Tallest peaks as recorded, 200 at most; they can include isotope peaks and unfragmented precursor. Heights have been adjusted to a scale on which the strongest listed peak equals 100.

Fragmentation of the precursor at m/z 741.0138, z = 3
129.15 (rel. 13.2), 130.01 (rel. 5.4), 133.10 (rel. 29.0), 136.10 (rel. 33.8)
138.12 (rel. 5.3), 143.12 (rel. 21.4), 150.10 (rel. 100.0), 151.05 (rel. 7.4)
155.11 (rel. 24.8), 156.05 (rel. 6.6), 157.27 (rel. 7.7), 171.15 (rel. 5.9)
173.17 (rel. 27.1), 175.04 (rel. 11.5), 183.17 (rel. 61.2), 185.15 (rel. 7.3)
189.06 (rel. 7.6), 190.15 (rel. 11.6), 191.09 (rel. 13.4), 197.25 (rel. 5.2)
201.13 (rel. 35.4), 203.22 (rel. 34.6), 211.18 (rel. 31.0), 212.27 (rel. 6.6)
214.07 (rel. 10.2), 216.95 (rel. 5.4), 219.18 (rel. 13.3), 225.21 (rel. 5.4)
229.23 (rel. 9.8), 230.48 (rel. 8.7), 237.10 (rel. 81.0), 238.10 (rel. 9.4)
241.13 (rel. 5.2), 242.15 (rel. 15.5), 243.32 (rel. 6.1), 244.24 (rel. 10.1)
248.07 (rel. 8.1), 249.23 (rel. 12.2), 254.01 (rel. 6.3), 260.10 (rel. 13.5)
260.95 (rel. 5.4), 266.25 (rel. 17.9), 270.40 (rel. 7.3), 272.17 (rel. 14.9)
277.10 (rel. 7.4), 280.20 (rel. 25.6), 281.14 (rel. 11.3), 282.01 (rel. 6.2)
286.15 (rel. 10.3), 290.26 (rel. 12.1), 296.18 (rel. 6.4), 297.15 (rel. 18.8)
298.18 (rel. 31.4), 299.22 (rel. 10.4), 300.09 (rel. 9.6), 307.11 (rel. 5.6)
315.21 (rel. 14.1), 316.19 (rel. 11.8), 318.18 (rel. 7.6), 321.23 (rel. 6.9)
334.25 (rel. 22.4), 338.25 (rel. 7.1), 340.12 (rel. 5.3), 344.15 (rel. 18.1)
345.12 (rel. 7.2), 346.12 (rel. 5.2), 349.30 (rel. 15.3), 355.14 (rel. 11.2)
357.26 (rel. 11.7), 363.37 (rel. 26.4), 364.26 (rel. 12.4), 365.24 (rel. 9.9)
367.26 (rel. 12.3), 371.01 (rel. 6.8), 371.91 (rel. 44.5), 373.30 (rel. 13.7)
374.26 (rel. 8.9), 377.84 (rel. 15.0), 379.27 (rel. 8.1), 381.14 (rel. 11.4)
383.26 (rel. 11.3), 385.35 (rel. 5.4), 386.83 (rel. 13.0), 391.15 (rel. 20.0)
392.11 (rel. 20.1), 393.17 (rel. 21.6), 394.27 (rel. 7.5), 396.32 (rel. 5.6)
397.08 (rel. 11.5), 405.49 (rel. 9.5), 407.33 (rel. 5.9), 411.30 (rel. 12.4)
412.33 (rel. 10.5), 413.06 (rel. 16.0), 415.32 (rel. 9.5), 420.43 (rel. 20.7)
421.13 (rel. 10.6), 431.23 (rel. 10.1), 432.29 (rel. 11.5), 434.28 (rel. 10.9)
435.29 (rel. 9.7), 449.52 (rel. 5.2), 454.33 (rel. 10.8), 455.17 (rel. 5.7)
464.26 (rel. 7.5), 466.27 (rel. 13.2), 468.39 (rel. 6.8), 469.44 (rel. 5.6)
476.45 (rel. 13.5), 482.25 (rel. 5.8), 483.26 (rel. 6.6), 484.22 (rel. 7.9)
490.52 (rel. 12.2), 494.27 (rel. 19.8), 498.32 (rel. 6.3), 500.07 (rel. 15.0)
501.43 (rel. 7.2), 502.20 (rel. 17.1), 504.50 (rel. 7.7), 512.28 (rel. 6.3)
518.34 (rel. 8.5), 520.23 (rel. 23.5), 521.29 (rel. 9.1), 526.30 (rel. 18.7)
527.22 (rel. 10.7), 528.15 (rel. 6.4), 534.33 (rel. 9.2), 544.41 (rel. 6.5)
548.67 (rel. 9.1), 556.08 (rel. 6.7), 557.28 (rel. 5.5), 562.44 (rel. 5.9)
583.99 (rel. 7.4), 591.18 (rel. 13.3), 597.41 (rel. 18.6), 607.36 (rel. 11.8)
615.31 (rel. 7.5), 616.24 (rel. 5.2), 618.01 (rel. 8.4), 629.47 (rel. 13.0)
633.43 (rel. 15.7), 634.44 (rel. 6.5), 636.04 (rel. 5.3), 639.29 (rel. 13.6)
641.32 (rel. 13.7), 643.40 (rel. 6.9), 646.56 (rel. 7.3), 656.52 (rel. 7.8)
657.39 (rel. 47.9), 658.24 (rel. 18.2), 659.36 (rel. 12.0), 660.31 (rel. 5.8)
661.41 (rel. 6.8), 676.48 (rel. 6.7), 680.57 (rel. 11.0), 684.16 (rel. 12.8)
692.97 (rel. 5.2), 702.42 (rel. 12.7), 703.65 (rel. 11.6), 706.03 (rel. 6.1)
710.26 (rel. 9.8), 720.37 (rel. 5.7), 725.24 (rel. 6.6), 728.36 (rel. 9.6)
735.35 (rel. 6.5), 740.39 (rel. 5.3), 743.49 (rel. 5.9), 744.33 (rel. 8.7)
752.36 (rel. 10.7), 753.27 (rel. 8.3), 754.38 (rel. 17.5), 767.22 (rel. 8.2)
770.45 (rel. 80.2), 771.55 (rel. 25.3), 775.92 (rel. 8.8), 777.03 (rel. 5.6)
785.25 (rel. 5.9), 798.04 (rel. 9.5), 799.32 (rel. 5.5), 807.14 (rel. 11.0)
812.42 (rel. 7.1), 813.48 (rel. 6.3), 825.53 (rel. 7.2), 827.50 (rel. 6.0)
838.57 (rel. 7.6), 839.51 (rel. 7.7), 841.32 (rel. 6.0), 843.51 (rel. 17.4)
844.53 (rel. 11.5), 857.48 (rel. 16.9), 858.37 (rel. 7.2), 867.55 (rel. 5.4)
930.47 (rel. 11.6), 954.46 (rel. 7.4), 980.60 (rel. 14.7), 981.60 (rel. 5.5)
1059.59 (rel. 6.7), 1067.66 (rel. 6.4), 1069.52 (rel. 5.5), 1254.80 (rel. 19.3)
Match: HKDLYLPLSLDDSDSLGDSM
Chance of being right: 99%
Other contenders: nothing close
Formula: C95H149N23O36S | Theoretical neutral mass: 2220.0256 Da | Precursor mass error: -2.7 ppm | Matched intensity: 21% | Backbone bonds with an ion: 11 of 19 | Neutral mass: 2220.020 Da | Residues the ladder does not order: H1-K2, L10-D14, S15-D18
Fragment assignments: y1+ 150.10; y2+ 237.10; b2+ 266.25; b3+ 381.14; b3++ 191.09; b4+ 494.27; b5+ 657.39; b6+ 770.45; b7+ 867.55; b7++ 434.28; b8+ 980.60; b9+ 1067.66; b9++ 534.33; b14++ 807.14; y4-H2O+ 391.15; immonium Y 136.10; b5+ iso1 658.24; b6+ iso1 771.55; b8+ iso1 981.60

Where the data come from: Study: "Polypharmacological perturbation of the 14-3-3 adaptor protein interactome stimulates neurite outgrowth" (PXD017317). Taxonomy: Rattus norvegicus. Peptides were generated by digestion with trypsin. The instrument used was Orbitrap Fusion. MS2 resolution: low (0.5 m/z tolerance).